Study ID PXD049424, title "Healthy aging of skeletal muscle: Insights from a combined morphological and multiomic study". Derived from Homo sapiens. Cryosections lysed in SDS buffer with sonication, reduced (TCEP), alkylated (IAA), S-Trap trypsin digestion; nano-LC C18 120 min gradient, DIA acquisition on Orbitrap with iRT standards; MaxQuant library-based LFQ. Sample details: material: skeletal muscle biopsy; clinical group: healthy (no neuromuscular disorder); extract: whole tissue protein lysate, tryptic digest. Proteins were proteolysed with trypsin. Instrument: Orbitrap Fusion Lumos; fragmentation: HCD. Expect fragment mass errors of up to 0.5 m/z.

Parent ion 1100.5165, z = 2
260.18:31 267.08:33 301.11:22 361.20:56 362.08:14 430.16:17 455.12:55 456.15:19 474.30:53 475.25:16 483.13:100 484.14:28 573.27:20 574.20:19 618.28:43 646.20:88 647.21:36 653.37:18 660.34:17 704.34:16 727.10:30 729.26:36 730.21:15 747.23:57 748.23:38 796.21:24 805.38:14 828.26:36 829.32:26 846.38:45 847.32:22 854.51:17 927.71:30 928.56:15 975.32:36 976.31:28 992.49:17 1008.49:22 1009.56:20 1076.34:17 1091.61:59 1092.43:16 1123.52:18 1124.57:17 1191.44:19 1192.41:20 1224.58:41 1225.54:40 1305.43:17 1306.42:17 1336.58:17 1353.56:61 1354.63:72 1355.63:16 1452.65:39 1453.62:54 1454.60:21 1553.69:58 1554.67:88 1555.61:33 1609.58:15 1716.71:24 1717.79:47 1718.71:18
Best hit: unassigned